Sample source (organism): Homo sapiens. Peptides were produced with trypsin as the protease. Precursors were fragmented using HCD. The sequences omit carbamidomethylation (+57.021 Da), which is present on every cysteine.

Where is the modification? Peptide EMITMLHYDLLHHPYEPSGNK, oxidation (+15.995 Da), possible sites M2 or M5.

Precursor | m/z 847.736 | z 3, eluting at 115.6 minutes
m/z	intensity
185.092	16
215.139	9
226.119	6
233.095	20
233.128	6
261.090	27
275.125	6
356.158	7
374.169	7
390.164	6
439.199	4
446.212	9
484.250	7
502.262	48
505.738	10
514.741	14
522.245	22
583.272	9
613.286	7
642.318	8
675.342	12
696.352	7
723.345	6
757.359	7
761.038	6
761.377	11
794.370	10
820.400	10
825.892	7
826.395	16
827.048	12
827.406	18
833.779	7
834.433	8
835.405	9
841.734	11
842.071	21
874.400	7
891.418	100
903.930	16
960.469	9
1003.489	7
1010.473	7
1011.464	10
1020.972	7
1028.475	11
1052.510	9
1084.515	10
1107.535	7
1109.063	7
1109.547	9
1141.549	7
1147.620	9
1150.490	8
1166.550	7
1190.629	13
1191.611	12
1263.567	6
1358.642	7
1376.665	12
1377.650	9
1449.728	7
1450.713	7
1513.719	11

Modification site M5, peptide EMITM(ox)LHYDLLHHPYEPSGNK. M5, not M2, is consistent with b2 at 261.090, b3 at 374.169 and y18++ at 1084.515.

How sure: very strong, 99%
Explained peaks:
185.092	int PS
215.139	int IT
233.095	a2
261.090	b2
275.125	int HH
356.158	b3-H2O
374.169	b3
390.164	int PYE
446.212	y8++
484.250	y5-H2O
502.262	y5
505.738	y9-H2O++
514.741	y9++
583.272	y10++
613.286	y6-H2O
696.352	y12++
723.345	y18+++
757.359	b12++
761.038	y19+++
761.377	y19+++ M+1
794.370	y7
825.892	b13++
826.395	y14-H2O++
835.405	y14++
841.734	parent-H2O+++
842.071	parent-NH3+++
874.400	y8-NH3
891.418	y8
903.930	y15++
960.469	y16++
1010.473	y9-H2O
1011.464	y9-NH3
1028.475	y9
1052.510	y18-CH4SO++
1084.515	y18++
1150.490	b9
1263.567	b10
1358.642	b11-H2O
1376.665	b11
1513.719	b12